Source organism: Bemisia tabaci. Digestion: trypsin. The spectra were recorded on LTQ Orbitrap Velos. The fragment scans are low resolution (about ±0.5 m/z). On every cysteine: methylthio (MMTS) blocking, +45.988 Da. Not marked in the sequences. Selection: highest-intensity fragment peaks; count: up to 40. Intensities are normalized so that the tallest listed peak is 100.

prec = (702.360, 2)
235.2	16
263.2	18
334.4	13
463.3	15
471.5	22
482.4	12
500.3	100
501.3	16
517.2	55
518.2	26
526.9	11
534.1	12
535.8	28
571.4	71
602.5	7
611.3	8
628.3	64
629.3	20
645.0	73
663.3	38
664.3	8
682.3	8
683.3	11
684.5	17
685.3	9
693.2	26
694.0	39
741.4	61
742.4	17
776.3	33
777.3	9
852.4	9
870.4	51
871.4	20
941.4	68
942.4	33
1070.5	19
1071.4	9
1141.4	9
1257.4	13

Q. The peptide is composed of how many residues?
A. 13 amino acid residues.

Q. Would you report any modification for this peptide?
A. No, none to report.

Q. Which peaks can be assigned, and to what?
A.
a2	235.2
b2	263.2
b4	463.3
y9^2	471.5
y5	500.3
y5 iso1	501.3
y10-H2O^2	526.9
b5	534.1
y10^2	535.8
y11^2	571.4
y6-NH3	611.3
y6	628.3
y6 iso1	629.3
y12^2	645.0
b6	663.3
b6 iso1	664.3
precursor-H2O^2	693.2
y7	741.4
y7 iso1	742.4
b7	776.3
b7 iso1	777.3
y8-H2O	852.4
y8	870.4
y8 iso1	871.4
y9	941.4
y9 iso1	942.4
y10	1070.5
y10 iso1	1071.4
y11	1141.4

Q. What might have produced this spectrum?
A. DFAEAELKPNAAK
Chance of being right: 0.99
Not ruled out: n/a

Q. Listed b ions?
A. b2, b4, b5, b6 and b7.